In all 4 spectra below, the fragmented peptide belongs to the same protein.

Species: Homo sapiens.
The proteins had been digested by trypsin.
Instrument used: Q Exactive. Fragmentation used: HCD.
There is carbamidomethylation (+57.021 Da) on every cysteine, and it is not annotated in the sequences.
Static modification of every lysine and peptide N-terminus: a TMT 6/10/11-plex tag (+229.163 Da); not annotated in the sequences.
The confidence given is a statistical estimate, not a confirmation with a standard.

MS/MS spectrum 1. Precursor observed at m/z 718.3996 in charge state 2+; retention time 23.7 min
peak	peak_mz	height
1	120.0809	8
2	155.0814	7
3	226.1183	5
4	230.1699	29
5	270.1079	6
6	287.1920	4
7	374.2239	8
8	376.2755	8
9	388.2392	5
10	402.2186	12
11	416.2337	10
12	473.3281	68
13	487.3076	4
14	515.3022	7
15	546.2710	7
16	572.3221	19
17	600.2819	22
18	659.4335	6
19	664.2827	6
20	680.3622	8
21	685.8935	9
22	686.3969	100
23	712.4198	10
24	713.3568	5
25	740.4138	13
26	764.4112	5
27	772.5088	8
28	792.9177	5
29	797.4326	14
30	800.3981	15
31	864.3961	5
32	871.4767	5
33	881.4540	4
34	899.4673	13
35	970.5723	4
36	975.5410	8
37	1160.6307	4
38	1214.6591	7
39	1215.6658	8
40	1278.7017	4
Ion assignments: [(376.2755, "y1"), (473.3281, "y2"), (659.4335, "y4"), (772.5088, "y5"), (287.1920, "b1"), (402.2186, "b2"), (664.2827, "b4"), (864.3961, "b6"), (970.5723, "y7-CH4SO"), (600.2819, "b4-CH4SO"), (800.3981, "b6-CH4SO"), (899.4673, "b7-CH4SO"), (374.2239, "a2"), (686.3969, "p-CH4SO++"), (230.1699, "whole tag")]
Match: GDM[+15.9949]DISVPK
Match probability: 99%

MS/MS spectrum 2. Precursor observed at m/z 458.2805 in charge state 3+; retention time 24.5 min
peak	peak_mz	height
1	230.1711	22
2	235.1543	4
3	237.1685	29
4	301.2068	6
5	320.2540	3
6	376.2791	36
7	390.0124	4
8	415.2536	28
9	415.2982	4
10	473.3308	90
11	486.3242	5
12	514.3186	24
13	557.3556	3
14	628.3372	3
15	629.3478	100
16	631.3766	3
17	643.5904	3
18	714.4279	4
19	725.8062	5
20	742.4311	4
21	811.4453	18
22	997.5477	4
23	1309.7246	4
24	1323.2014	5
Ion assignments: [(376.2791, "y1"), (473.3308, "y2"), (237.1685, "y2++"), (301.2068, "b1"), (415.2536, "b2"), (514.3186, "b3"), (629.3478, "b4"), (742.4311, "b5"), (997.5477, "b8"), (811.4453, "b6-H2O"), (486.3242, "a3"), (230.1711, "whole tag")]
Match: ANVDISAPK
Match probability: 99%

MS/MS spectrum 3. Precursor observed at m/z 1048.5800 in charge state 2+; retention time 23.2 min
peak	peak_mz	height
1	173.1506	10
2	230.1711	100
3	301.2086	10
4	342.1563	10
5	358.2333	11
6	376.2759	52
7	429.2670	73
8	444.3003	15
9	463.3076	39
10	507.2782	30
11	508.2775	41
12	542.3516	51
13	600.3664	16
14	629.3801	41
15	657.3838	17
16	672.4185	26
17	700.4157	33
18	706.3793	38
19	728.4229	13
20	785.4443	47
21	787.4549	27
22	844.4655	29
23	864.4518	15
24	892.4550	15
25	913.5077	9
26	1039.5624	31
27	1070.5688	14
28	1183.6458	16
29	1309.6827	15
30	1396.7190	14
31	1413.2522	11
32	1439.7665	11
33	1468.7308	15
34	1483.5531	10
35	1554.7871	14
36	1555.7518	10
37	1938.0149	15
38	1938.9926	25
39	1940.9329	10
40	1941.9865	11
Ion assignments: [(376.2759, "y1"), (463.3076, "y2"), (600.3664, "y3"), (657.3838, "y4"), (728.4229, "y5"), (785.4443, "y6"), (913.5077, "y7"), (1309.6827, "y11"), (1396.7190, "y12"), (1554.7871, "y14"), (301.2086, "b1"), (358.2333, "b2"), (429.2670, "b3"), (542.3516, "b4"), (629.3801, "b5"), (700.4157, "b6"), (787.4549, "b7"), (844.4655, "b8"), (1070.5688, "b10"), (1183.6458, "b11"), (1439.7665, "b14"), (672.4185, "a6"), (1039.5624, "p-H2O++"), (230.1711, "whole tag")]
Match: AGAISASGPELQGAGHSK
Match probability: 99%

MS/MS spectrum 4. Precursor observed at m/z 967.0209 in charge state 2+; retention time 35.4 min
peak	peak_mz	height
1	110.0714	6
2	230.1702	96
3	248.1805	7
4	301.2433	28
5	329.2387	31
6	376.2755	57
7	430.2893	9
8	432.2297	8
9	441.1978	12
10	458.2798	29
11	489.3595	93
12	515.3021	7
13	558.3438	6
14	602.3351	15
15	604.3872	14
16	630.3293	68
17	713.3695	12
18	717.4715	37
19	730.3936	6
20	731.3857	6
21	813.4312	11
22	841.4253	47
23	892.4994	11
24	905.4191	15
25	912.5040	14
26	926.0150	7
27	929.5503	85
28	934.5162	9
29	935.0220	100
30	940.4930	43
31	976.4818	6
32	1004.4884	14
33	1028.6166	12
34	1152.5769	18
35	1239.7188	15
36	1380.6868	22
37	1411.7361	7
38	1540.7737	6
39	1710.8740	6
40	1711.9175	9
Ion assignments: [(376.2755, "y1"), (489.3595, "y2"), (604.3872, "y3"), (717.4715, "y4"), (929.5503, "y6"), (1028.6166, "y7"), (329.2387, "b1"), (458.2798, "b2"), (515.3021, "b3"), (630.3293, "b4"), (905.4191, "b6"), (1004.4884, "b7"), (1239.7188, "y9-CH4SO"), (713.3695, "b5-CH4SO"), (841.4253, "b6-CH4SO"), (940.4930, "b7-CH4SO"), (1152.5769, "b9-CH4SO"), (1380.6868, "b11-CH4SO"), (301.2433, "a1"), (430.2893, "a2"), (602.3351, "a4"), (935.0220, "p-CH4SO++"), (441.1978, "int. PDLD"), (230.1702, "whole tag")]
Match: VEGDM[+15.9949]QVPDLDIK
Match probability: 99%

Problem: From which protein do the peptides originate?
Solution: Neuroblast differentiation-associated protein AHNAK (AHNAK, Q09666).